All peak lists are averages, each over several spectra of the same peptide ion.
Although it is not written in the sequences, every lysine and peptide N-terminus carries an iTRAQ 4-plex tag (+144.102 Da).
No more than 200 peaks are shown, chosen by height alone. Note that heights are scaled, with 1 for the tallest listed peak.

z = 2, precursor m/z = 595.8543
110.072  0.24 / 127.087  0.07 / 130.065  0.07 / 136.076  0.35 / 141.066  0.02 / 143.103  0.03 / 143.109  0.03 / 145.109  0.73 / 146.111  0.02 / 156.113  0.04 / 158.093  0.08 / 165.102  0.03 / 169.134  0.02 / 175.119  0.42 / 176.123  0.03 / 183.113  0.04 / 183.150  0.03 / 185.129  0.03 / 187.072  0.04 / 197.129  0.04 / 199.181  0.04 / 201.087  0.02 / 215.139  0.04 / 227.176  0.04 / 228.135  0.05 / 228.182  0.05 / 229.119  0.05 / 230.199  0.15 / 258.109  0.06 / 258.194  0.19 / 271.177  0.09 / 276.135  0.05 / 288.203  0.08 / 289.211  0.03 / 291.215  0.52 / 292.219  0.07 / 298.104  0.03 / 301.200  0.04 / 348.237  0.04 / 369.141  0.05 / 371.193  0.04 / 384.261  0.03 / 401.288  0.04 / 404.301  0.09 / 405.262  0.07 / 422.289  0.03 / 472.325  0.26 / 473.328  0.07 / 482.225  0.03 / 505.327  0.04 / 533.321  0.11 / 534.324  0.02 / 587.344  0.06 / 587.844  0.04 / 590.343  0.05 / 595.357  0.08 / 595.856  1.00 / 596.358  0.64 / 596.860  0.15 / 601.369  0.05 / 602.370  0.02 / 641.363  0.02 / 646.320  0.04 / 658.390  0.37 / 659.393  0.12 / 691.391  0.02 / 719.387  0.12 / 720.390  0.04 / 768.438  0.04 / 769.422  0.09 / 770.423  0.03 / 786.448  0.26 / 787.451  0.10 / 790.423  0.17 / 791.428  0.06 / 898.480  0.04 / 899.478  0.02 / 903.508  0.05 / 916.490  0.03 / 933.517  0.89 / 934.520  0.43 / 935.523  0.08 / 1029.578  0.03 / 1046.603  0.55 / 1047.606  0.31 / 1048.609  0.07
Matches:
#1 IFQGEALLR (confidence 99%)
Mods: only the fixed ones
Molecular formula: C52[13C]3H91N14[15N]O14
Monoisotopic mass: 1189.6941 Da
Backbone bonds with an ion: 8 of 8
Fragment annotation: 145.109 is intact tag, 146.111 is intact tag M+1, 158.093 is y1-NH3, 175.119 is y1, 176.123 is y1 M+1, 185.129 is internal AL, 187.072 is internal GE, 199.181 is internal LL-CO, 201.087 is internal EA, 227.176 is internal LL, 230.199 is a1, 258.109 is internal GEA, 258.194 is b1, 271.177 is y2-NH3, 276.135 is internal FQ, 288.203 is y2, 289.211 is y2 M+1, 371.193 is internal GEAL, 384.261 is y3-NH3, 401.288 is y3, 405.262 is b2, 472.325 is y4, 473.328 is y4 M+1, 505.327 is a3, 533.321 is b3, 534.324 is b3 M+1, 587.344 is prec-NH3²⁺, 587.844 is prec-NH3²⁺ M+1, 590.343 is b4, 595.856 is prec²⁺, 596.358 is prec²⁺ M+1, 596.860 is prec²⁺ M+2, 601.369 is y5, 602.370 is y5 M+1, 641.363 is y6-NH3, 658.390 is y6, 659.393 is y6 M+1, 691.391 is a5, 719.387 is b5, 720.390 is b5 M+1, 768.438 is y7-H2O, 769.422 is y7-NH3, 770.423 is y7-NH3 M+1, 786.448 is y7, 787.451 is y7 M+1, 790.423 is b6, 791.428 is b6 M+1, 903.508 is b7, 916.490 is y8-NH3, 933.517 is y8, 934.520 is y8 M+1, 935.523 is y8 M+2

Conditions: The sample originates from Plasmodium falciparum. Fragmentation was carried out by HCD.